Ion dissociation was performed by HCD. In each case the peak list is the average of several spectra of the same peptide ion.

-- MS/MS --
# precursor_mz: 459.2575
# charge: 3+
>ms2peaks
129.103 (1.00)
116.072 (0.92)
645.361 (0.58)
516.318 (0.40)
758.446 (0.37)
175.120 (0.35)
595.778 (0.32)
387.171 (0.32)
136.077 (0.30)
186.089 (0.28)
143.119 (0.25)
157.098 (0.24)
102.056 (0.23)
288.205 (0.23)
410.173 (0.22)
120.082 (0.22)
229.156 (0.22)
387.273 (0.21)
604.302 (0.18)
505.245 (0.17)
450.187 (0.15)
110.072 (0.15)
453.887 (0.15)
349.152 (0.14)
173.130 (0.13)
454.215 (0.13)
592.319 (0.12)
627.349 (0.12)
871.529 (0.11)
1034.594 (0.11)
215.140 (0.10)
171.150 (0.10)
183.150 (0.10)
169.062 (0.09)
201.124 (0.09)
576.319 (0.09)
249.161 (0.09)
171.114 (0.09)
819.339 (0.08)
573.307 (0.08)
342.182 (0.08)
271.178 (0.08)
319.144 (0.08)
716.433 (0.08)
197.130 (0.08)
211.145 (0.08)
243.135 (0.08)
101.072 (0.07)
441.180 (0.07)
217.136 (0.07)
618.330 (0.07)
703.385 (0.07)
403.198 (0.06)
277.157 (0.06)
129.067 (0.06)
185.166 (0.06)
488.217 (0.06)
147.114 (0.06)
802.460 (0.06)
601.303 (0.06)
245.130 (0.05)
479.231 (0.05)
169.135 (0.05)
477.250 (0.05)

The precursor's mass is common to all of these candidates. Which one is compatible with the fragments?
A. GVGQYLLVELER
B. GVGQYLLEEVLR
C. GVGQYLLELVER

Answer B: GVGQYLLEEVLR.

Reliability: 99%
Assignments: Imm-Q at 101.072; Imm-E at 102.056; a2 at 129.103; Imm-Y at 136.077; b2 at 157.098; y1 at 175.120; internal GQ at 186.089; internal LE-CO at 215.140; internal LE at 243.135; internal YL-CO at 249.161; y2-NH3 at 271.178; internal YL at 277.157; y2 at 288.205; b4 at 342.182; internal GQY at 349.152; y3 at 387.273; a5 at 477.250; b5-NH3 at 488.217; b5 at 505.245; y4 at 516.318; b6-NH3 at 601.303; b6 at 618.330; y5-H2O at 627.349; y5 at 645.361; y6 at 758.446; y7 at 871.529; y8 at 1034.594